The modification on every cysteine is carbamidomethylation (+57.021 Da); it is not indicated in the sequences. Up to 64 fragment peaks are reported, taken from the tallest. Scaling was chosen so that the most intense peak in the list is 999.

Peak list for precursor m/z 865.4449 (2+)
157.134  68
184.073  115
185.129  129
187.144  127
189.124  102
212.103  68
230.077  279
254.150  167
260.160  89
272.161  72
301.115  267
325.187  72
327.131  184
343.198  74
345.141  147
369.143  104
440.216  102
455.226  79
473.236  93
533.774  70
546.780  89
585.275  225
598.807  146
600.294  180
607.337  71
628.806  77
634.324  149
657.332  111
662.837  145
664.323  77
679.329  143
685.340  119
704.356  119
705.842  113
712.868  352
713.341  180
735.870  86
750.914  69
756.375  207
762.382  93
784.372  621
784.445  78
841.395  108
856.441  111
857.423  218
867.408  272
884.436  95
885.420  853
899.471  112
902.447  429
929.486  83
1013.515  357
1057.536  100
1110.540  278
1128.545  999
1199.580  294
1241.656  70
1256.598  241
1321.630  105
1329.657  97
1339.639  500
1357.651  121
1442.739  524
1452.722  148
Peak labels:
189.124  y2 +GL
260.160  y3 +A
750.914  y15++
230.077  b2 +ND
301.115  b3 +A
585.275  b5 +QR
713.341  b6 +Q
784.372  b7 +A
885.420  b8 +T
1013.515  b9 +K
1128.545  b10 +D
1199.580  b11 +A
600.294  b11++
1256.598  b12 +G
628.806  b12++
1357.651  b13 +T
679.329  b13++
735.870  b14++ +I
929.486  y10-NH3
867.408  b8-H2O
1110.540  b10-H2O
1339.639  b13-H2O
1452.722  b14-H2O
762.382  b15-H2O++
685.340  a6
756.375  a7
857.423  a8
1329.657  a13
856.441  prec-H2O++
157.134  IA-CO internal
185.129  IA internal
254.150  GTI-H2O internal
272.161  GTI internal
343.198  AGTI internal
345.141  DAGT internal
Sequence: NDAQRQATKDAGTIAGL
Estimated probability: 0.99
Mass error: -0.1 ppm | Intensity explained: 67% | Backbone bonds with an ion: 13 of 16 | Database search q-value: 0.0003 | Species: Caenorhabditis elegans

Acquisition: The material is from Caenorhabditis elegans. Experimental condition: strain: syp-4::ha(ie29); gfp::cosa-1(meIs8); genotype: HA-tagged SYP-4, GFP-tagged COSA-1; material: meiotic nuclei from germline; time: young adult (48 hours after L1); medium: peptone-enriched nematode growth medium with E. coli OP50; treatment: bait: anti-HA antibody (SYP-4::HA); extract: anti-HA immunoprecipitation, in-gel digestion. Protein cleavage by chymotrypsin.